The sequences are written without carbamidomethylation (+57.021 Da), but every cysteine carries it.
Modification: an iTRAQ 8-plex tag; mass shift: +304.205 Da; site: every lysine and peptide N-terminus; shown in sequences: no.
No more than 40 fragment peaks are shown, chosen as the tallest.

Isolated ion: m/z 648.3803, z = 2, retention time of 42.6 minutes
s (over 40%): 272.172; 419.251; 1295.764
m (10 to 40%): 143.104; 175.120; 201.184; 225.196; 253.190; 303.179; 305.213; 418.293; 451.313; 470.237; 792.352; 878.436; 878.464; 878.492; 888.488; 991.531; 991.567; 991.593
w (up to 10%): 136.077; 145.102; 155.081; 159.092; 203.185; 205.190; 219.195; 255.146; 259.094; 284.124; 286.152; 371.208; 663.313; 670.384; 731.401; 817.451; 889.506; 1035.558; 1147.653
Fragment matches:
175.120 → y1
303.179 → y2
731.401 → y6
878.464 → y7
418.293 → b1
286.152 → y2-NH3
1295.764 → prec
305.213 → tag ion
Top candidate: IFSIVEQR (0.90)
Modified residues: only the fixed ones | Calculated monoisotopic mass: 1294.7552 Da | Mass error: -7.1 ppm | Share of listed intensity explained: 29% | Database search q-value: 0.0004 | Precursor neutral mass: 1294.746 Da | Stretches of unproven order: S3-E6

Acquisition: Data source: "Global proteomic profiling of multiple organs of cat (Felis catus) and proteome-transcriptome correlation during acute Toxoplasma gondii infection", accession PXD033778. Species: Felis catus. Recorded for this sample: time: 7 days post-infection. Protease for the digest: trypsin. Analysis was carried out on TripleTOF 5600.